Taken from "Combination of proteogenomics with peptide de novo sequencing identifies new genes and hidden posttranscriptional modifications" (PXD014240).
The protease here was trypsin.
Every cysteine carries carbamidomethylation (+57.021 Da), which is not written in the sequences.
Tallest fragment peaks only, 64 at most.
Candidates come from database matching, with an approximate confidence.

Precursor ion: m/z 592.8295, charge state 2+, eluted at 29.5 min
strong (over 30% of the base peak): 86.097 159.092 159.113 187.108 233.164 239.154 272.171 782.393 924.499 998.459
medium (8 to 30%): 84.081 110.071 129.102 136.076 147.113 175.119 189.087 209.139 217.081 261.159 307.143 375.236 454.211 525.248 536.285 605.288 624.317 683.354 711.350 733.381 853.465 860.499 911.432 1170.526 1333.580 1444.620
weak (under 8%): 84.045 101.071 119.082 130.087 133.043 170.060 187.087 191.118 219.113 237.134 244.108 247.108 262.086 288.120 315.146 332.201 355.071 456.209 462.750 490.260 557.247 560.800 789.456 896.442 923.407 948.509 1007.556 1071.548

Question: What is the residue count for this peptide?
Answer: A total of 10 residues.

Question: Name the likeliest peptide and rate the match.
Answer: IFAAVM(+15.99)NFKK (confident)

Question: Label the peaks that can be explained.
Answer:
- y1, 147.113
- y5, 683.354
- y7, 853.465
- y8, 924.499
- y8++, 462.750
- y9, 1071.548
- y9++, 536.285
- b2, 261.159
- b3, 332.201
- y1-H2O, 129.102
- y1-NH3, 130.087
- y7-CH4SO, 789.456
- y8-CH4SO, 860.499
- a2, 233.164
- imm(K-NH3), 84.081
- imm(L/I), 86.097
Probable co-eluting peptide: SVSEASVAFCK/2 at m/z 592.78, with b2 187.108, y2 307.143, y3 454.211, y4 525.248, y5 624.317, y6 711.350, y8 911.432, y9 998.459